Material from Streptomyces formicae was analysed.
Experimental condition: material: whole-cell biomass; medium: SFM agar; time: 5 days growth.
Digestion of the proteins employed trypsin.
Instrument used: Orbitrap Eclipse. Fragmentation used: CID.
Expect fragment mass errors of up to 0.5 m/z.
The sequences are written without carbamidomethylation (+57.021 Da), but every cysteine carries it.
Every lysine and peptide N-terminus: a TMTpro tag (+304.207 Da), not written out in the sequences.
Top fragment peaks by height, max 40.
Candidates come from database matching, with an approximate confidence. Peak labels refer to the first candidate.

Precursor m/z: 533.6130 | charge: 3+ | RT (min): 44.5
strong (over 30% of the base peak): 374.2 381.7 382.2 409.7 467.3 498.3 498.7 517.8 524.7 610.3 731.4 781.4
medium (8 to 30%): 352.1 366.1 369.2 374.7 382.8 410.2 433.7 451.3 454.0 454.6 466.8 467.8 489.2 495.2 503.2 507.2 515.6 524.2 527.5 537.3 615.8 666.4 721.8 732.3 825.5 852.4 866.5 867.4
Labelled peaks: 467.3 = b6++, 374.2 = b4++, 610.3 = b3+, 409.7 = b5++, 781.4 = y7+, 852.4 = y8+, 666.4 = y6+, 537.3 = y5+, 615.8 = b9++, 369.2 = y3+, 495.2 = y9++
Suggested sequence: SAFHADEPAPPR (confident, 99%)
PTMs: only the fixed ones; Molecular formula: C65[13C]7H108N18[15N]2O21; Calculated mass: 1597.8173 Da; Mass error: -0.1 ppm; Intensity explained: 36%; Backbone bonds with an ion: 6 of 11; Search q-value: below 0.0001; Protein's organism: Streptomyces formicae; Measured neutral mass: 1597.817 Da